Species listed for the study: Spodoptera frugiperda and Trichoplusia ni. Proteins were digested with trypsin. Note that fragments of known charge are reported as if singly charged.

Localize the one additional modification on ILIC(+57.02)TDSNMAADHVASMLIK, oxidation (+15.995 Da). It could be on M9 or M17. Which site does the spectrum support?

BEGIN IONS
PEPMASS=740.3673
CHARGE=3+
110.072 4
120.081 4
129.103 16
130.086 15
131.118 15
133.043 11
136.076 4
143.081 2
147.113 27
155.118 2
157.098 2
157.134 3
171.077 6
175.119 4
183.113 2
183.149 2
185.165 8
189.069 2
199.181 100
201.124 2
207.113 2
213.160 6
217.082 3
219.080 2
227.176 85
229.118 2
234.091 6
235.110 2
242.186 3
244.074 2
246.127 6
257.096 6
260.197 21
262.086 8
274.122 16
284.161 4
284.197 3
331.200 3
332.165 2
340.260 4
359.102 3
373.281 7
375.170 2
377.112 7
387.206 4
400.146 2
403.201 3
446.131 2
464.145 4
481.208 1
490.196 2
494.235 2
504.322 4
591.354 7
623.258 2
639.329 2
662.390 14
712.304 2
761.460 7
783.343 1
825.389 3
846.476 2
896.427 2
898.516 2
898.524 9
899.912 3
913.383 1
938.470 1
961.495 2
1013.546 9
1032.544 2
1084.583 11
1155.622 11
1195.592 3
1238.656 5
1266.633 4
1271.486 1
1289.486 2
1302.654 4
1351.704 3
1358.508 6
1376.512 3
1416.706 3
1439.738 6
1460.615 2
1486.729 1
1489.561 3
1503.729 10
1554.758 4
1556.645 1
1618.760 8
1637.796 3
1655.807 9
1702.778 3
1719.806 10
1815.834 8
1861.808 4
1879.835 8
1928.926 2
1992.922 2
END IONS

The modification is on M9: ILIC(+57.02)TDSNM(+15.99)AADHVASMLIK. The site that agrees with y6 at 662.390, y10 at 1084.583 and y11 at 1155.622 is M9 and not M17.

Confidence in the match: 99%
Assigned peaks: 110.072 imm(H); 129.103 y1-H2O; 130.086 y1-NH3; 133.043 imm(C(cam)); 143.081 int. AA; 147.113 y1; 199.181 a2; 217.082 int. TD; 219.080 int. M(+15.99)A; 227.176 b2; 234.091 int. C(+57.02)T-CO; 242.186 y2-H2O; 244.074 int. C(+57.02)T-H2O; 246.127 int. IC(+57.02)-CO; 260.197 y2; 262.086 int. C(+57.02)T; 274.122 int. IC(+57.02); 332.165 int. SML; 340.260 b3; 359.102 int. C(+57.02)TD-H2O; 373.281 y3; 375.170 int. IC(+57.02)T; 377.112 int. C(+57.02)TD; 387.206 int. LIC(+57.02); 403.201 int. ASML; 464.145 int. C(+57.02)TDS; 490.196 int. IC(+57.02)TD; 504.322 y4; 591.354 y5; 662.390 y6; 761.460 y7; 898.516 y8; 1013.546 y9; 1084.583 y10; 1155.622 y11; 1238.656 y12-CH4SO; 1302.654 y12; 1416.706 y13; 1439.738 y14-CH4SO; 1503.729 y14; 1554.758 y15-CH4SO; 1618.760 y15; 1655.807 y16-CH4SO; 1702.778 y16-NH3; 1719.806 y16; 1815.834 y17-CH4SO; 1879.835 y17; 1928.926 y18-CH4SO; 1992.922 y18